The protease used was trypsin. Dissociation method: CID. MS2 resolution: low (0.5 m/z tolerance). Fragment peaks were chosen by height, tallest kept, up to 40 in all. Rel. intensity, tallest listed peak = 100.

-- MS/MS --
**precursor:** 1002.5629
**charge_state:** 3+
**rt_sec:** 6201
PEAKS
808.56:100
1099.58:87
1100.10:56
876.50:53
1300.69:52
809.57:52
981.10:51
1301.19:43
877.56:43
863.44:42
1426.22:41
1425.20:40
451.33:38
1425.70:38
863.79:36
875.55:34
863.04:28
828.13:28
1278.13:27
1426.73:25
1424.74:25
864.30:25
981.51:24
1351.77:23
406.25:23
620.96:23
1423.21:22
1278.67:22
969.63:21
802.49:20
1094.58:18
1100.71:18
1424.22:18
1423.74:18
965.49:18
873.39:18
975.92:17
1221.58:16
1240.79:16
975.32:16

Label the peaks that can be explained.
451.33: y1, 808.56: y4, 1240.79: y5, 620.96: y5++, 828.13: y9++, 1300.69: y16++, 406.25: b1, 802.49: b4, 965.49: b5, 1094.58: b6, 1351.77: b8, 1099.58: b13++, 1221.58: b15++, 1278.13: b16++, 809.57: y4 isotope

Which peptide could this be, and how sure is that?
[+304.2071]-TPWLYEQEGEVEK[+304.2071]PFIK[+304.2071]
Probability correct: 0.99

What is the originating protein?
Pericentriolar material 1 protein (PCM1, Q15154), residues 1209 to 1225.

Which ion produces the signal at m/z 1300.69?
For m/z 1300.69, the assignment is y16++: the last 16 residues (PWLYEQEGEVEKPFIK), charge 2+.

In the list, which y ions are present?
y1, y4, y5, y9 and y16.

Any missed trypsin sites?
The peptide contains none.